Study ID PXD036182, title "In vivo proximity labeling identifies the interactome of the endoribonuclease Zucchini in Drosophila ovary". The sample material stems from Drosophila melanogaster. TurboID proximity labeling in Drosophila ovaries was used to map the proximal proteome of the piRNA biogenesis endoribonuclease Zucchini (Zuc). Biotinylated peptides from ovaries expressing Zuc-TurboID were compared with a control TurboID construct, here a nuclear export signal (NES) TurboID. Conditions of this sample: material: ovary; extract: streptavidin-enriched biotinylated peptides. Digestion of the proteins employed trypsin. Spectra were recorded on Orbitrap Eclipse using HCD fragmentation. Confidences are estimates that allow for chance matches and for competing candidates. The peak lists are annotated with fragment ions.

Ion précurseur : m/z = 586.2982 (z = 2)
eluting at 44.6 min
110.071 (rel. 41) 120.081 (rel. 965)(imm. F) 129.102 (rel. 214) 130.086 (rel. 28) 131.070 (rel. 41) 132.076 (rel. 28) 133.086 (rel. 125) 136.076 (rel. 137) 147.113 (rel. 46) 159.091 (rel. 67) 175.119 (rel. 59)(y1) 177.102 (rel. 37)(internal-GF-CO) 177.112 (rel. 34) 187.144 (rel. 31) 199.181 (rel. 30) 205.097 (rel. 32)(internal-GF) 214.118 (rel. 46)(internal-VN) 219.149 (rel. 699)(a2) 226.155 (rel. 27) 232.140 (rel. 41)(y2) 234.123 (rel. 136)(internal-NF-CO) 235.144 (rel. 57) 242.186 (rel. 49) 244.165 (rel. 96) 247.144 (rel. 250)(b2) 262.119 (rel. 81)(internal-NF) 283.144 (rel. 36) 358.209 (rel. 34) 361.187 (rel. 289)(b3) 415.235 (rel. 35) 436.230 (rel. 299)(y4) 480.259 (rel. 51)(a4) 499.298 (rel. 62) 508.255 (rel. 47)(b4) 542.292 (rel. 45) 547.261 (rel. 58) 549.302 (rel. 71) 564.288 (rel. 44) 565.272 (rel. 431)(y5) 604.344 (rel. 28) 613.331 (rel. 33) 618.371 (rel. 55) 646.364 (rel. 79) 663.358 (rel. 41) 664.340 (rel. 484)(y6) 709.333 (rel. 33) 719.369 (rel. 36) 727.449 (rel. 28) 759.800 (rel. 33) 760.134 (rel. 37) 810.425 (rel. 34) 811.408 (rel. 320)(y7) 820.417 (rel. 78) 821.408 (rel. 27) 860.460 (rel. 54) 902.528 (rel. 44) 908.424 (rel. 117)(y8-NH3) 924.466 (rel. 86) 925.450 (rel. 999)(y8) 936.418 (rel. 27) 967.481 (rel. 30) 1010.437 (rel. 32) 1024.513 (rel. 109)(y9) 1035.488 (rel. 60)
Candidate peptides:
#1 FVNFVQ(deam)GFGR	firm
PTMs: deamidation on Q6 | Monoisotopic mass: 1170.5822 Da | Intensity explained: 70% | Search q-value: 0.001 | Protein: RH08962p (RpS30, Q7JYY0) | Residues: 129-138 | Organism: Drosophila melanogaster